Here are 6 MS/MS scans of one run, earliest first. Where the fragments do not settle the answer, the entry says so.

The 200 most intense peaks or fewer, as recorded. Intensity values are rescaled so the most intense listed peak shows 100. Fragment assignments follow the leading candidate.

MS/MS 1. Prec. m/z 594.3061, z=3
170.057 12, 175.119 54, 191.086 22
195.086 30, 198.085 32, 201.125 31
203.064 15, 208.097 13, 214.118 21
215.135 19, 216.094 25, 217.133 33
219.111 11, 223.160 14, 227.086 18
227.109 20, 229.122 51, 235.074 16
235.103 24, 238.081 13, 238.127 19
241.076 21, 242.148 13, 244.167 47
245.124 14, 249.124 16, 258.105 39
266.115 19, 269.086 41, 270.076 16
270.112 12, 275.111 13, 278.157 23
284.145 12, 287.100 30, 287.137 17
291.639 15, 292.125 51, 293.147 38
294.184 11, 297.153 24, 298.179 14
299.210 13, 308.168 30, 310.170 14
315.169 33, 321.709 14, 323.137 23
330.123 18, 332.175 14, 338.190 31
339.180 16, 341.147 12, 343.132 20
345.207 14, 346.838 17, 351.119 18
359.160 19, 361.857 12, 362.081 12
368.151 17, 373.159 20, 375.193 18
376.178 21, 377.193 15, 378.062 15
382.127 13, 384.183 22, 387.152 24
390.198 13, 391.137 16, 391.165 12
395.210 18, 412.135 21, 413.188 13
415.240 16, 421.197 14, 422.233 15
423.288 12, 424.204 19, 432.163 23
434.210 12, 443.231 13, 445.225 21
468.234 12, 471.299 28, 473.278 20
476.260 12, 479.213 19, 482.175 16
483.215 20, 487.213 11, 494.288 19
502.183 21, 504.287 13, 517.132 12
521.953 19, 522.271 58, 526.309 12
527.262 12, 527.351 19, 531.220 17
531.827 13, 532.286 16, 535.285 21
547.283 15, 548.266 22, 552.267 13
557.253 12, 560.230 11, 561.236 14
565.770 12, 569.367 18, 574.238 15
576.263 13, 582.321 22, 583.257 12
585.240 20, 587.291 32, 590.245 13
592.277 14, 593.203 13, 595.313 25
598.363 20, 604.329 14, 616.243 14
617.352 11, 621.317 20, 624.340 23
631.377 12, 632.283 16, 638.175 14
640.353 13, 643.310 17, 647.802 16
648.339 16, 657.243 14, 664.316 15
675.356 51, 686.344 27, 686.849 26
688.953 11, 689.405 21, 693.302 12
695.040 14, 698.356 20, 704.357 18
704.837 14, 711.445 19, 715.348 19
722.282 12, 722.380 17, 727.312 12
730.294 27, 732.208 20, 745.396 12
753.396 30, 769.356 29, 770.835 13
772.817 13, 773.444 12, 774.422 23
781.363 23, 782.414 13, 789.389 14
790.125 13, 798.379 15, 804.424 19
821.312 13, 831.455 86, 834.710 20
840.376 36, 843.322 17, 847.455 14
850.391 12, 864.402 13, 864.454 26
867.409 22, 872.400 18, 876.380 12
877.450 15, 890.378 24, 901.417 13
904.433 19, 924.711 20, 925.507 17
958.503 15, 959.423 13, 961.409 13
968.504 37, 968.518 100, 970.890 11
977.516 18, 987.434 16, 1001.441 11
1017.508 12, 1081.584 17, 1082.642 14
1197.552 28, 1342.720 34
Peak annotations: 175.119 (y1); 269.086 (b3-H2O); 270.076 (b3-NH3); 287.100 (b3); 338.190 (y6 2+); 368.151 (b4-H2O); 473.278 (y4); 587.291 (y5-NH3); 604.329 (y5); 675.356 (y6); 774.422 (y7); 831.455 (y8); 968.504 (y9); 1081.584 (y10)
Matches:
* DGNVNLSLHGVAMNAIR | 99%
Chemical formula: C74H125N25O24S | Explained intensity: 12% | Cleavages seen: 9 of 16 | Protein's organism: Rattus norvegicus

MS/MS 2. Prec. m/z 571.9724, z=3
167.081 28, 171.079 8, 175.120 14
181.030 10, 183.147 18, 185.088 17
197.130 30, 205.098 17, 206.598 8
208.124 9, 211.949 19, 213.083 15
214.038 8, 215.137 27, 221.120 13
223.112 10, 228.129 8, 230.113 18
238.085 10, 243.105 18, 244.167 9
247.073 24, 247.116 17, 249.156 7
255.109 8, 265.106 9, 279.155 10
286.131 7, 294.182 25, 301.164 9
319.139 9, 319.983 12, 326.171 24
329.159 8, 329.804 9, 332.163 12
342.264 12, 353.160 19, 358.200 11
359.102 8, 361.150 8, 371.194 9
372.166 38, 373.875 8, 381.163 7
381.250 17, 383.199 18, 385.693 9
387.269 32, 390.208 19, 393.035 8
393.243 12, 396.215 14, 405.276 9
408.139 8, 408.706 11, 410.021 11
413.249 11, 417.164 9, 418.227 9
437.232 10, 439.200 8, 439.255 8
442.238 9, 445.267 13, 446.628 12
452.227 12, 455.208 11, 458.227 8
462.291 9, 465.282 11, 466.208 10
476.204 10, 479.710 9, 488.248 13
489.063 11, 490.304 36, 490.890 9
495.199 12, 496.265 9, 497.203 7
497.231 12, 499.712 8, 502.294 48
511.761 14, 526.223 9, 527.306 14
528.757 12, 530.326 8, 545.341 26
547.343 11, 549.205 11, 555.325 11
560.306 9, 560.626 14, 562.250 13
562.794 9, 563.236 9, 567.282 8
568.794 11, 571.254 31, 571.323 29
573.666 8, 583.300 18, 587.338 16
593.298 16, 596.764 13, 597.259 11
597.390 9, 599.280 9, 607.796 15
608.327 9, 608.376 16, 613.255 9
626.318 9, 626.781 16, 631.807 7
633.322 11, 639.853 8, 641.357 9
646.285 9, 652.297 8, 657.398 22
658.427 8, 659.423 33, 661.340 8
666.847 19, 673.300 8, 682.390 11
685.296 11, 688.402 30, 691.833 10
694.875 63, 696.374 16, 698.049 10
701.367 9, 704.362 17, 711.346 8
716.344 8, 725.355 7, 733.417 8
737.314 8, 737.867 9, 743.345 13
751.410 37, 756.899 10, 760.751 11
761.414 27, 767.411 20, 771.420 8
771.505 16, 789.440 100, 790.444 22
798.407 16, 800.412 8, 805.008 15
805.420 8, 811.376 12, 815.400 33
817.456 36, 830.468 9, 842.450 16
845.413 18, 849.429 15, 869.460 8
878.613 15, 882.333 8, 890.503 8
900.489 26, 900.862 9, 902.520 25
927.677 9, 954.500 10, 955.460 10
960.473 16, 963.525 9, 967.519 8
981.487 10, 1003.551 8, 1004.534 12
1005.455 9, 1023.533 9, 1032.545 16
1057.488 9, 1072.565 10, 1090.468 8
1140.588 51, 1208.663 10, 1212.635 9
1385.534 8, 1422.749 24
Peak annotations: 197.130 (y3 2+); 213.083 (b2); 294.182 (y2); 326.171 (b3); 383.199 (b4); 393.243 (y3); 445.267 (y8 2+); 490.304 (y4); 661.340 (b13 2+); 694.875 (y13 2+); 751.410 (y14 2+); 761.414 (y7); 1072.565 (y10-NH3)
Matches:
* DPLGLEAEKDGVPVFK | 99%
Chemical formula: C78H124N18O25 | Explained intensity: 12% | Cleavages seen: 8 of 15

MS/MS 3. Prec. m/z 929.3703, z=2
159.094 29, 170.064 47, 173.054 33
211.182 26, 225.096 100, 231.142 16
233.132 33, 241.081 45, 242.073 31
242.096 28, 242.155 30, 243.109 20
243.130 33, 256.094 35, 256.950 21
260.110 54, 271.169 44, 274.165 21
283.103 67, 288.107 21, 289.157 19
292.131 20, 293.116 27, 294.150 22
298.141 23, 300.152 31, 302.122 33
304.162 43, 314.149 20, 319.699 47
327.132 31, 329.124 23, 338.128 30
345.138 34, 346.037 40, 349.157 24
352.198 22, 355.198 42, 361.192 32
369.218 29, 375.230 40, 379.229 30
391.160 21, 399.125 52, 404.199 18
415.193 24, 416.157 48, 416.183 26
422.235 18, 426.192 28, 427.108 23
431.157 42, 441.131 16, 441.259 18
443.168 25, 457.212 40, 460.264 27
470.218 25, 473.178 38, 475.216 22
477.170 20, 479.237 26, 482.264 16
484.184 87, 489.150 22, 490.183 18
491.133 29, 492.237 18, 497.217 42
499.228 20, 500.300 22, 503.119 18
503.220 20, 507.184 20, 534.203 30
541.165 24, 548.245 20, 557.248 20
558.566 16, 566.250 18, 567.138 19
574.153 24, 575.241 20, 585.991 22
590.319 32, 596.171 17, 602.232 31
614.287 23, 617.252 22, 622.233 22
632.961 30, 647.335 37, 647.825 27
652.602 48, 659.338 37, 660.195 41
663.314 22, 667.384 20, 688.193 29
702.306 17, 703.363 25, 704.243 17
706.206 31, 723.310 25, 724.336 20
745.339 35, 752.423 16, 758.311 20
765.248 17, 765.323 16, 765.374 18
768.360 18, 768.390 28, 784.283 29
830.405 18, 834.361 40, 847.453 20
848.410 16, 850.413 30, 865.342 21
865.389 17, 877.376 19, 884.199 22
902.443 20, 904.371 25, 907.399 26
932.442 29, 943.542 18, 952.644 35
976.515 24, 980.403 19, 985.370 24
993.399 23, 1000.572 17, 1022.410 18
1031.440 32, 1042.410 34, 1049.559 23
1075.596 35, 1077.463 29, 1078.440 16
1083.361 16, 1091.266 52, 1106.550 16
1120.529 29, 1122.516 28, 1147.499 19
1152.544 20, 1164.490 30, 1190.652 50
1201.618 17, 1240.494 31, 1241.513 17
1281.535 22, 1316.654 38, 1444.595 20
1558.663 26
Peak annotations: 159.094 (imm W); 225.096 (y2-H2O); 243.109 (y2); 314.149 (y3); 399.125 (b3-NH3); 416.157 (b3); 426.192 (y7 2+); 557.248 (y5-H2O); 980.403 (y8); 1077.463 (y9); 1164.490 (y10)
Matches:
* WNDYDSPEEFNFASH | 40%

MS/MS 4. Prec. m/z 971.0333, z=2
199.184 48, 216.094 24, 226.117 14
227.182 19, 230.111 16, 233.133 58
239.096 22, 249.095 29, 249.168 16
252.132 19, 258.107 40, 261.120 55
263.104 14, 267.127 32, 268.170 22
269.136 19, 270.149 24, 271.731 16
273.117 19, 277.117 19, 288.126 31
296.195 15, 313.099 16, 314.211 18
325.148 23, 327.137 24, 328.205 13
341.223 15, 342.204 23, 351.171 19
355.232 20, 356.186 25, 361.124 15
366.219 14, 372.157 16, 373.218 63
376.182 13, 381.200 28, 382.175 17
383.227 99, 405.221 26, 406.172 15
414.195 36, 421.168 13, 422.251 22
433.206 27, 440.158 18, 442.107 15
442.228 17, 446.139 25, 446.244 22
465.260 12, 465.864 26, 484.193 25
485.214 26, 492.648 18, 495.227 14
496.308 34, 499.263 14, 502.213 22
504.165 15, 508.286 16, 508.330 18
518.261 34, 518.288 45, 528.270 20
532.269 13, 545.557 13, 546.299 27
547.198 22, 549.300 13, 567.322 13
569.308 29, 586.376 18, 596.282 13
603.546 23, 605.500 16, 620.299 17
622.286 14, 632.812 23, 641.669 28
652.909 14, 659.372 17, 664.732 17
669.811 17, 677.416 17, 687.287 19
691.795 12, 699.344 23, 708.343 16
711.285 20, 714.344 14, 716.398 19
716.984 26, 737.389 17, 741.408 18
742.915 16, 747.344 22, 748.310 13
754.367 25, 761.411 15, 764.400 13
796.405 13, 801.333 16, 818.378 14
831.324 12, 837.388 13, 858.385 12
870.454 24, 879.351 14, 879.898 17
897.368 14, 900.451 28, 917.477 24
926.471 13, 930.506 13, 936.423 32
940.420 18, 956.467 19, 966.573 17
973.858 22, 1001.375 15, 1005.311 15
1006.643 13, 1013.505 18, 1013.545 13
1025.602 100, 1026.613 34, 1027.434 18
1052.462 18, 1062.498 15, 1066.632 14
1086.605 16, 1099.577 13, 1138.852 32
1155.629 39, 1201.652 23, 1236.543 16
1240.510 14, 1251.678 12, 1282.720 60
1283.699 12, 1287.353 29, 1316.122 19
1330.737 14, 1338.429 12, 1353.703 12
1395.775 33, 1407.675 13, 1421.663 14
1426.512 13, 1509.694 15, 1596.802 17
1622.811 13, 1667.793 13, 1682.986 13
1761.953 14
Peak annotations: 233.133 (a2); 261.120 (b2); 355.232 (int(IIQ)); 356.186 (y3-NH3); 373.218 (y3); 383.227 (int(PATI)); 433.206 (b4); 496.308 (int(PATII)); 528.270 (b5-H2O); 546.299 (b5); 569.308 (y10-NH3 2+); 659.372 (b6); 716.398 (y6); 1013.545 (b9); 1025.602 (y9); 1026.613 (y9 iso1); 1282.720 (y11); 1395.775 (y12)
Matches:
* YPATIIQEPLVLTEPTR | 45%

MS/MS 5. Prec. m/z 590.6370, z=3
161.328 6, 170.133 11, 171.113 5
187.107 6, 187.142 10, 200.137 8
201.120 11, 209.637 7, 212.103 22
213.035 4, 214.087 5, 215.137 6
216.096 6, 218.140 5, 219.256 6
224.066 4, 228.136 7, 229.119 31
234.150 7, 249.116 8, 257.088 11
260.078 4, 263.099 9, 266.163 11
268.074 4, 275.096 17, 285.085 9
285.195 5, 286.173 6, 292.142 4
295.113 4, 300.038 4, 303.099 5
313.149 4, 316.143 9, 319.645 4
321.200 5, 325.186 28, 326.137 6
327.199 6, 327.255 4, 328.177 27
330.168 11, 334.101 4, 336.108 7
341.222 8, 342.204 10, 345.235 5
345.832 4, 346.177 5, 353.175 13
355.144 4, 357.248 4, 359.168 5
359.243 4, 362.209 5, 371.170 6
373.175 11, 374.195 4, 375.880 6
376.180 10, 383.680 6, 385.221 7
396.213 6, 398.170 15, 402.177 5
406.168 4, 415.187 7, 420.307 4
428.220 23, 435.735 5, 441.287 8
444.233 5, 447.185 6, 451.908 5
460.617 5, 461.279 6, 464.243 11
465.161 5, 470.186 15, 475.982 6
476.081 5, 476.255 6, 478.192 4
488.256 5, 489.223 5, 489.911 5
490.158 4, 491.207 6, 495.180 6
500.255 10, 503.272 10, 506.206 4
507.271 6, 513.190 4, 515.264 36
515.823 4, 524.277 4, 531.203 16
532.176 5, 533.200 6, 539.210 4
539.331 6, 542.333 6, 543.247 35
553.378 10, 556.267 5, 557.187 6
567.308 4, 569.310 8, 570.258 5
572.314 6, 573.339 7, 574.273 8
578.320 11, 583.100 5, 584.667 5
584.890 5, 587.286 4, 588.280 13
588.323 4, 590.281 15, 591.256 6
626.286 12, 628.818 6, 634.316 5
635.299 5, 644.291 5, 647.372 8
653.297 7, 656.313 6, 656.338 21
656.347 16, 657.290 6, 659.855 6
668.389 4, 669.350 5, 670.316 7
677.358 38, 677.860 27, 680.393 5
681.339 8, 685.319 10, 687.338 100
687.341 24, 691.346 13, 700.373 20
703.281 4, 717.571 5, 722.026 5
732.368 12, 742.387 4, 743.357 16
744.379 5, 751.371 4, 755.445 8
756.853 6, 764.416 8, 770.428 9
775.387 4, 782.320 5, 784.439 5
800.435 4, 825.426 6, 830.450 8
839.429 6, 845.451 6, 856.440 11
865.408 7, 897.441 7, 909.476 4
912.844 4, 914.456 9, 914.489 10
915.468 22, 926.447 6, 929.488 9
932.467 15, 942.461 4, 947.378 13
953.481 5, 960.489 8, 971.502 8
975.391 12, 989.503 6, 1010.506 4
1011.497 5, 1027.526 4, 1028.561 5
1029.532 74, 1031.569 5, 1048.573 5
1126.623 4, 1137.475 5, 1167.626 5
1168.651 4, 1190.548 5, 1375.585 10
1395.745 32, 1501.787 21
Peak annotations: 275.096 (a3); 285.085 (b3-H2O); 398.170 (b4-H2O); 513.190 (b5-H2O); 531.203 (b5); 644.291 (b6); 669.350 (y12-NH3 2+); 670.316 (y6-NH3); 687.341 (y6); 743.357 (b7); 856.440 (b8); 897.441 (y8-NH3); 1126.623 (y10)
Matches:
* (+43.01)-DGSIDLVINLPNNNTK | 35%

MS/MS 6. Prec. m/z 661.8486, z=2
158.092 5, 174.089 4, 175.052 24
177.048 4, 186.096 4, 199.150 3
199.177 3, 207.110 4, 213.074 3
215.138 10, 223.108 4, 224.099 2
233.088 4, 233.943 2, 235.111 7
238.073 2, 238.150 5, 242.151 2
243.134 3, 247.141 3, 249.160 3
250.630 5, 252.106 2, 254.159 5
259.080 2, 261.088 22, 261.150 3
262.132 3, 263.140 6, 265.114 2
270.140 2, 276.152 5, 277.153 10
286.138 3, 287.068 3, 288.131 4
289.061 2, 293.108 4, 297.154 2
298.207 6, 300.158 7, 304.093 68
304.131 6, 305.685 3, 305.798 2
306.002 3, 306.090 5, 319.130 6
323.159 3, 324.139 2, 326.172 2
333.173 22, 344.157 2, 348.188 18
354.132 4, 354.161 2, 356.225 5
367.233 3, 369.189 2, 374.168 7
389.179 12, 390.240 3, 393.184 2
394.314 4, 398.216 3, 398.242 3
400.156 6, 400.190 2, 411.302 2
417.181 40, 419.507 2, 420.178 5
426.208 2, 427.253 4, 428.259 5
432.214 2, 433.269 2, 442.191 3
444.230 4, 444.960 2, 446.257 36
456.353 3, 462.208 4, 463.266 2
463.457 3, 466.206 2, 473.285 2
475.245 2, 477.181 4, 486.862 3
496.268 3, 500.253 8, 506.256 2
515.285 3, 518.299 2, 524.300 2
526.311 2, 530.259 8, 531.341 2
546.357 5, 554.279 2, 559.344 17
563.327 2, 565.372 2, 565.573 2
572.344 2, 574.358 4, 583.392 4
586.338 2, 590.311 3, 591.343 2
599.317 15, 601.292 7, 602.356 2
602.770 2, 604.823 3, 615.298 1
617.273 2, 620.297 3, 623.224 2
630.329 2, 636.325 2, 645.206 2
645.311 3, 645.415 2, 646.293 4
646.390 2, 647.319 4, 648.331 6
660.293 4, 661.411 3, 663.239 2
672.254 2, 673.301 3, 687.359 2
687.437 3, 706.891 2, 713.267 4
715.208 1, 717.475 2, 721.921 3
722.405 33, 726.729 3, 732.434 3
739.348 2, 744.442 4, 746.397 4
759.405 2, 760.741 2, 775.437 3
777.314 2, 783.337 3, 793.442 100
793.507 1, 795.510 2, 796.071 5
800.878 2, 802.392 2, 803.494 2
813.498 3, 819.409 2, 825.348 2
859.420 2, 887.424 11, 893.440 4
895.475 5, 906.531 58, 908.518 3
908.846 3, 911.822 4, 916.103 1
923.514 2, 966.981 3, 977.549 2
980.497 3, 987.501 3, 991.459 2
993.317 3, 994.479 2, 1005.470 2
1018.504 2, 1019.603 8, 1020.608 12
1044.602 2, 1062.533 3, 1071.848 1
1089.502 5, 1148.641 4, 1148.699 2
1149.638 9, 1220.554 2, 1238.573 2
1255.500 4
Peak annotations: 175.052 (b1); 215.138 (int(EL-CO)); 243.134 (int(EL)); 249.160 (int(YL-CO)); 276.152 (y2); 277.153 (int(YL)); 304.093 (b2); 333.173 (y3); 348.188 (int(LAY)); 389.179 (a3); 417.181 (b3); 427.253 (int(ELLA)); 446.257 (y4); 530.259 (b4); 559.344 (y5); 601.292 (b5); 722.405 (y6); 775.437 (y7-H2O); 793.442 (y7); 859.420 (b7-H2O); 906.531 (y8); 1019.603 (y9); 1148.641 (y10)
Matches:
* (+43.01)-MELLAYLLGEK | 90%
Chemical formula: C60H99N13O18S | Explained intensity: 47% | Cleavages seen: 9 of 10 | Protein's organism: Rattus norvegicus

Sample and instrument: The biological material was derived from Rattus norvegicus. The sample: strain: Sprague-Dawley; material: liver tissue. The proteins had been digested by trypsin. Tandem mass spectra were obtained on impact II.